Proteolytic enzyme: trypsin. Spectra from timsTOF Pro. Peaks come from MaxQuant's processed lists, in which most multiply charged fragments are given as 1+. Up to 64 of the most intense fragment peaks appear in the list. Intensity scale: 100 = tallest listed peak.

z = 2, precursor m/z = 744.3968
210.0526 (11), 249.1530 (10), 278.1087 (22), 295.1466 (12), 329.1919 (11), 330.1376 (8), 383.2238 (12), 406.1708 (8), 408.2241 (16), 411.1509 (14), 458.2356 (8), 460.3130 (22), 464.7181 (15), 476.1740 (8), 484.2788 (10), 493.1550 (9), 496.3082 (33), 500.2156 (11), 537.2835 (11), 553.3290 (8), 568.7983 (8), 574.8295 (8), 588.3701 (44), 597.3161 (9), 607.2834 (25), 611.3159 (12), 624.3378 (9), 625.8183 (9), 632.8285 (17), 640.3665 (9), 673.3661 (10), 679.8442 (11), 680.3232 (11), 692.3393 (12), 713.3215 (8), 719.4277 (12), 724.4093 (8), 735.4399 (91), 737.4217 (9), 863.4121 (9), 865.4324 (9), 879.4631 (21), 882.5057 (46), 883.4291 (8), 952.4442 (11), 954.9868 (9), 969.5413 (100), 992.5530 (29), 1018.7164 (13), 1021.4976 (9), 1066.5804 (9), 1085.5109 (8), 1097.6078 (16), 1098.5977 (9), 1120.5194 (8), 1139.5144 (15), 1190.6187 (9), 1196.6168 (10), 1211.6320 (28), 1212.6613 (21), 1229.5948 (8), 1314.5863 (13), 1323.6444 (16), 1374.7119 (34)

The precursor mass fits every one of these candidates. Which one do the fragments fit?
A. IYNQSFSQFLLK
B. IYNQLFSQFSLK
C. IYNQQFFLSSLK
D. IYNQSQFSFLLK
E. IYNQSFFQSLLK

IYNQSFFQSLLK, listed as E. Ion matches (b and y): 6 for A, 4 for B, 4 for C, 5 for D and 8 for E.

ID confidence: confident
Peak identities:
ion	m/z
y8	969.5413
y6	735.4399
y7	882.5057
y5	588.3701
y11	1374.7119
y10	1211.6320
y4	460.3130
y9	1097.6078
y10-H2O(2+)	597.3161
int. YNQ	406.1708